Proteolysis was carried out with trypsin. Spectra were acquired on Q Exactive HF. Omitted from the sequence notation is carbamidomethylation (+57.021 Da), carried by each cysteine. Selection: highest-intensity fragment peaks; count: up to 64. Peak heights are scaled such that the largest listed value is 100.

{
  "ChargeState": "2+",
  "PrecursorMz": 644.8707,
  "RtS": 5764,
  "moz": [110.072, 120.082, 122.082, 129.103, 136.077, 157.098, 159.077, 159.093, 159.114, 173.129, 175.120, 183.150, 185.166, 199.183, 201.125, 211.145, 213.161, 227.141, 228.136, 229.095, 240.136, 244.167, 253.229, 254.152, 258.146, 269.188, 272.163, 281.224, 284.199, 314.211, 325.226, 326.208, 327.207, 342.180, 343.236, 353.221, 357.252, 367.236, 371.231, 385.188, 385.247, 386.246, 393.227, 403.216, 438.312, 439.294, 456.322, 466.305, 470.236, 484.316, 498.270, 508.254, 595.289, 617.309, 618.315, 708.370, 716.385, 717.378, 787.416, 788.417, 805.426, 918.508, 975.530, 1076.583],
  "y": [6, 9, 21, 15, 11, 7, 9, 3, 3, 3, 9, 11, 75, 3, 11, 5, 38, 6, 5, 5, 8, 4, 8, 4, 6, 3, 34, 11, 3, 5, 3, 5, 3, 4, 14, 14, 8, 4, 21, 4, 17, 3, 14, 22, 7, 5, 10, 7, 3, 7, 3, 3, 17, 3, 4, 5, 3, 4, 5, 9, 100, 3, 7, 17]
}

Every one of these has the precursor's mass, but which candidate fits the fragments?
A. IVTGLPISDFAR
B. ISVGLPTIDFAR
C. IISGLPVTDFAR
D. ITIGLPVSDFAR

It is A, IVTGLPISDFAR. Ion types: b and y; matched: 14 for A, 4 for B, 11 for C and 5 for D.

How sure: confident
Labelled peaks:
  175.120 y1
  393.227 y3
  508.254 y4
  595.289 y5
  708.370 y6
  805.426 y7
  403.216 y7^2
  918.508 y8
  975.530 y9
  1076.583 y10
  213.161 b2
  314.211 b3
  371.231 b4
  484.316 b5
  787.416 y7-18
  353.221 b4-18
  466.305 b5-18
  185.166 a2
  343.236 a4
  456.322 a5
  159.077 internal-TG
  173.129 internal-VT-28
  183.150 internal-LP-28
  201.125 internal-VT
  211.145 internal-LP
  240.136 internal-VTG-18
  254.152 internal-TGL-18
  258.146 internal-VTG
  272.163 internal-TGL
  120.082 imm. F